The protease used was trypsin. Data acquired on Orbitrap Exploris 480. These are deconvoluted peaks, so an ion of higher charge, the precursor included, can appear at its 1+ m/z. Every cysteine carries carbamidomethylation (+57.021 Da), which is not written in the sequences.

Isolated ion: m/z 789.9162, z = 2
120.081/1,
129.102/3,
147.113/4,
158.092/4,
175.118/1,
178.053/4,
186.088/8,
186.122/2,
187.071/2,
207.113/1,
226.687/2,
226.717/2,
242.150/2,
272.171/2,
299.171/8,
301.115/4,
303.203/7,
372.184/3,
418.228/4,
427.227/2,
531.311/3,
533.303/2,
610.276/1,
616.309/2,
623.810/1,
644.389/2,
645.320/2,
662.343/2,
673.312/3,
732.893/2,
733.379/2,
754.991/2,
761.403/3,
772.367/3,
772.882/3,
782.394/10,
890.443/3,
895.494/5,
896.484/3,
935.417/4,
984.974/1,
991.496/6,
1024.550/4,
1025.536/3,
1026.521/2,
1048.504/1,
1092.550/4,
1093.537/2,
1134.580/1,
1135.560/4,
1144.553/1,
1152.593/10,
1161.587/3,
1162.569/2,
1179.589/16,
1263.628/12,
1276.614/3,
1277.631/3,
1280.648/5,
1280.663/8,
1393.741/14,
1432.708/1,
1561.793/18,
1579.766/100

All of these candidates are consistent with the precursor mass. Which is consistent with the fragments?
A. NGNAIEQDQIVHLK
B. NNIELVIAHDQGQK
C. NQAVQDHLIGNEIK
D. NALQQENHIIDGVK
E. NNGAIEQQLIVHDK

D
The counts of b and y ions that match are 3 for A, 3 for B, 3 for C, 19 for D and 3 for E.

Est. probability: 99%
Peak annotations: 129.10 [y1-H2O] | 147.11 [y1] | 158.09 [a2] | 186.09 [b2] | 299.17 [b3] | 303.20 [y3] | 418.23 [y4] | 427.23 [b4] | 531.31 [y5] | 644.39 [y6] | 732.89 [y13²⁺] | 895.49 [y8] | 935.42 [b8] | 1024.55 [y9] | 1048.50 [b9] | 1134.58 [y10-H2O] | 1135.56 [y10-NH3] | 1144.55 [b10-NH3] | 1152.59 [y10] | 1161.59 [b10] | 1263.63 [y11-NH3] | 1276.61 [b11] | 1280.66 [y11] | 1393.74 [y12] | 1432.71 [b13]